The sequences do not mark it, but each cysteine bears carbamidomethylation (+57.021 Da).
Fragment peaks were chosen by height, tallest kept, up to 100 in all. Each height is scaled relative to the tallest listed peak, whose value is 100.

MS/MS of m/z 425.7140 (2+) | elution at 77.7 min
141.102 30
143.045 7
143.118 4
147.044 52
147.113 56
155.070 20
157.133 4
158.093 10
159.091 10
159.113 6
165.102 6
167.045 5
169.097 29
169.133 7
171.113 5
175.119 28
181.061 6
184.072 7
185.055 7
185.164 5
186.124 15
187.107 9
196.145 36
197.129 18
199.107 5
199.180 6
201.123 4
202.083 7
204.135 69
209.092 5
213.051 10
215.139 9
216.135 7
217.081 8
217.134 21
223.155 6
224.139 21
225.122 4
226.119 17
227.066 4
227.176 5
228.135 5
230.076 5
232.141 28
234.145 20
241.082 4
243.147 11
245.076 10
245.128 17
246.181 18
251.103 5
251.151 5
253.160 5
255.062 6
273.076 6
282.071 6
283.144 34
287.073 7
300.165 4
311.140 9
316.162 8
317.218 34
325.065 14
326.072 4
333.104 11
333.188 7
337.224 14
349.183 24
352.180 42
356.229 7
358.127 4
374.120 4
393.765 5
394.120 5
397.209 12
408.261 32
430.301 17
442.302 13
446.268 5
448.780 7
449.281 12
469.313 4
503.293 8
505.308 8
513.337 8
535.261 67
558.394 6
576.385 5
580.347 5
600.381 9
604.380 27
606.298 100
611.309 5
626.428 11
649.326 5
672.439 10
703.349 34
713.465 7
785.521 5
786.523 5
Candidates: {"FPAWSSR": "95%"}
Modified residues: none; Backbone bonds with an ion: 5 of 6; Precursor neutral mass: 849.413 Da; Termini: one end was not made by the enzyme
Fragment assignments:
175.119 → y1 +R
349.183 → y3 +SS
535.261 → y4 +W
606.298 → y5 +A
703.349 → y6 +P
352.180 → y6^2
245.128 → b2 +FP
316.162 → b3 +A
158.093 → y1-NH3
217.134 → a2
159.091 → imm(W)

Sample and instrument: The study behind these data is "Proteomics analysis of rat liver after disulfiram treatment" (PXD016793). The sample originates from Rattus norvegicus. The sample: strain: Sprague-Dawley; material: liver; treatment: disulfiram; dose: 100 mg/kg body weight; medium: standard diet; time: 12 weeks. Digested with trypsin. Spectra from Q Exactive, fragmentation method HCD.